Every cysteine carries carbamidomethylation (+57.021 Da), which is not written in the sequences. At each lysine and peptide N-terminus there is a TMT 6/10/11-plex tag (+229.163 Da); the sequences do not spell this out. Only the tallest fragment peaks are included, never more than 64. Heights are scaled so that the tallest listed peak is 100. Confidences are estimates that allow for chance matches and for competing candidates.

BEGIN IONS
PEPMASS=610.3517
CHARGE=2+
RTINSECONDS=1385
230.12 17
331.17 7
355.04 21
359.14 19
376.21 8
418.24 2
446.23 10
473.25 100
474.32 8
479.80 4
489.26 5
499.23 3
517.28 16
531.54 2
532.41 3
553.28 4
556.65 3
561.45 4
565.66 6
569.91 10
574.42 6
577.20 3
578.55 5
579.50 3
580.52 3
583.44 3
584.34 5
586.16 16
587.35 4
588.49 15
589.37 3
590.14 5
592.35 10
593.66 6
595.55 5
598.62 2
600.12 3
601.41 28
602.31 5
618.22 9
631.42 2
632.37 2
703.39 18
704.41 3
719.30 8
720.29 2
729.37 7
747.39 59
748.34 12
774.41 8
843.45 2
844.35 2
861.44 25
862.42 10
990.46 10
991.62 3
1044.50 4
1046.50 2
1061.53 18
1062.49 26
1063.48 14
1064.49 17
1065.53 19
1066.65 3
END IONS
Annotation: {"473.25": "y2", "747.39": "b5", "601.41": "prec-H2O++", "861.44": "y6", "359.14": "b1", "703.39": "y4", "517.28": "b3", "748.34": "b5 M+1", "446.23": "b2", "862.42": "y6 M+1", "618.22": "b4", "719.30": "a5", "474.32": "y2 M+1", "774.41": "y5", "376.21": "y1", "331.17": "a1", "729.37": "b5-H2O", "584.34": "y3-H2O", "489.26": "a3", "704.41": "y4 M+1", "499.23": "b3-H2O", "418.24": "a2", "844.35": "b6", "843.45": "y6-H2O"}
Putative peptide: ESATEPK (prob. 0.99)
PTMs: only the fixed ones
Calculated mass: 1218.6862 Da
Bond coverage: 6 of 6
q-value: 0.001
From protein: Replication factor C subunit 1 (Rfc1, P35601)
Location: 339-345
Organism: Mus musculus

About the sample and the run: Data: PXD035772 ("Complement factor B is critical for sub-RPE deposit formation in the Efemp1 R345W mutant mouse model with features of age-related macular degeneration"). Material from Mus musculus was analysed. The study tests whether alternative complement pathway factor B (Cfb) is needed for sub-RPE deposit formation in Efemp1 R345W knock-in mice, a model with features of age-related macular degeneration. Eye proteomes from aged mice of different genotypes were compared by TMT11 multiplexed quantitative proteomics. All runs are fractions of one pooled labelled sample. Digestion protease: trypsin. Precursors were fragmented using CID; instrument: Orbitrap Fusion Lumos. The fragment scans are low resolution (about ±0.5 m/z).